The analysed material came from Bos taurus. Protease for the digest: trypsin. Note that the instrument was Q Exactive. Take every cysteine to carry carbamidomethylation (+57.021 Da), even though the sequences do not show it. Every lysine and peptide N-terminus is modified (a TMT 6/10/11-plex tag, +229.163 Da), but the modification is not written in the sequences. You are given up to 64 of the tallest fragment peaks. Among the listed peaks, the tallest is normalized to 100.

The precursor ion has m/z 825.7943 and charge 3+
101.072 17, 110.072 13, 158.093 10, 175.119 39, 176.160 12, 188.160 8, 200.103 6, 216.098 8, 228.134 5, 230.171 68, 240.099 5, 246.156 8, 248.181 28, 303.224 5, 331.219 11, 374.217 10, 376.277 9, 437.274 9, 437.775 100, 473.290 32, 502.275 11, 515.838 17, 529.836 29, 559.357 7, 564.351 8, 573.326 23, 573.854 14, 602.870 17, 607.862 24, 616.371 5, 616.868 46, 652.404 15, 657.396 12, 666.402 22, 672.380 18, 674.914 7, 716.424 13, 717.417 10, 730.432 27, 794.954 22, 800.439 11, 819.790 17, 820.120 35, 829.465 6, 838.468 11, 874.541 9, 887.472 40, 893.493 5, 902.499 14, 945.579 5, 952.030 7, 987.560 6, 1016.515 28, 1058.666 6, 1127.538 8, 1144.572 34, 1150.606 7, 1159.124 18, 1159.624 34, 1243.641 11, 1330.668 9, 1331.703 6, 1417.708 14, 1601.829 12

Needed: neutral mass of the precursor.
Evaluating 3 × (m/z − 1.00728) gives 2474.361 Da.

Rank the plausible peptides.
TAKDALSSVQESQVAQQAR
P(correct): 99%

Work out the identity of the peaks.
y1 175.119, y2 246.156, y3 374.217, y4 502.275, y6 672.380, y7 800.439, y8 887.472, y9 1016.515, y10 1144.572, y11 1243.641, y12 1330.668, y13 1417.708, y15 1601.829, b1 331.219, b4 874.541, b4++ 437.775, b5 945.579, b5++ 473.290, b6 1058.666, b6++ 529.836, b8++ 616.868, b9++ 666.402, b10++ 730.432, b11++ 794.954, b12++ 838.468, b13++ 902.499, b14++ 952.030, b15++ 987.560, y1-NH3 158.093, y10-NH3 1127.538, b7-H2O++ 564.351, b8-H2O++ 607.862, b9-H2O++ 657.396, b12-H2O++ 829.465, b13-H2O++ 893.493, a1 303.224, p-H2O+++ 819.790, p-NH3+++ 820.120, int. AQ 200.103, int. SQ 216.098, int. VQ 228.134, Imm-Q 101.072, whole tag 230.171